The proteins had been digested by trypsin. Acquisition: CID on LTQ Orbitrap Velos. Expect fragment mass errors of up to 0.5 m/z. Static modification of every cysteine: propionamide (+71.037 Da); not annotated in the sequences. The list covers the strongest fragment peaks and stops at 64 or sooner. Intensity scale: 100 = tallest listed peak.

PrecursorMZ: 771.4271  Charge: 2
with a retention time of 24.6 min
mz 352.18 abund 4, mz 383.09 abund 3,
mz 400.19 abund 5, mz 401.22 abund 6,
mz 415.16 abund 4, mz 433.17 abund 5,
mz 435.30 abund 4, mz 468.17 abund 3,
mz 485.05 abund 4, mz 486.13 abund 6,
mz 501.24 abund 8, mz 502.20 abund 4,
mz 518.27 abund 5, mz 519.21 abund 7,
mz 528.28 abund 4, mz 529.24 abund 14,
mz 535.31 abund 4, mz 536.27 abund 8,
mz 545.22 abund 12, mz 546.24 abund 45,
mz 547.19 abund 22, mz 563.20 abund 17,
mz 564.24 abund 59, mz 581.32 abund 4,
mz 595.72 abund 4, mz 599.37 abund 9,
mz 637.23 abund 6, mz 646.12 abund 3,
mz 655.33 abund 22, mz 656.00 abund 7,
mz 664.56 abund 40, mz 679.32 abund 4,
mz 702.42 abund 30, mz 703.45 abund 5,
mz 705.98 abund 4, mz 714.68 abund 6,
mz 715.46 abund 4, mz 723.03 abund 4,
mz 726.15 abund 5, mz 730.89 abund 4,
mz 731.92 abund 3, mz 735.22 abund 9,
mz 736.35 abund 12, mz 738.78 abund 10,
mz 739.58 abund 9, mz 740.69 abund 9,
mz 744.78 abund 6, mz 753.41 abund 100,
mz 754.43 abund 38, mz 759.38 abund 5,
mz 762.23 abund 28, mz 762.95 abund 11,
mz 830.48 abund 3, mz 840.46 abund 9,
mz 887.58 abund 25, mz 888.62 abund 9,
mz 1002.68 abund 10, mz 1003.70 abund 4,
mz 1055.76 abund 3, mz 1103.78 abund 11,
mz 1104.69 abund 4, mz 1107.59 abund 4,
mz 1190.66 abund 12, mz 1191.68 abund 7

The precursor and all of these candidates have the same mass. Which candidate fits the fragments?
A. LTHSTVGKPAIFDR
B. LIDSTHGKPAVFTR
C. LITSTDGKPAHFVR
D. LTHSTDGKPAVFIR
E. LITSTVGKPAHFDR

Choose D, LTHSTDGKPAVFIR. Matched ions (b and y): 8 for A, 1 for B, 4 for C, 15 for D and 6 for E.

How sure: confident, 99%
Ions assigned: 352.18 -> b3 | 435.30 -> y3 | 637.23 -> b6-H2O | 655.33 -> b6 | 664.56 -> y12^2 | 702.42 -> y6 | 703.45 -> y6 M+1 | 762.23 -> precursor-H2O^2 | 830.48 -> y7 | 840.46 -> b8 | 887.58 -> y8 | 888.62 -> y8 M+1 | 1002.68 -> y9 | 1003.70 -> y9 M+1 | 1103.78 -> y10 | 1104.69 -> y10 M+1 | 1107.59 -> b11 | 1190.66 -> y11 | 1191.68 -> y11 M+1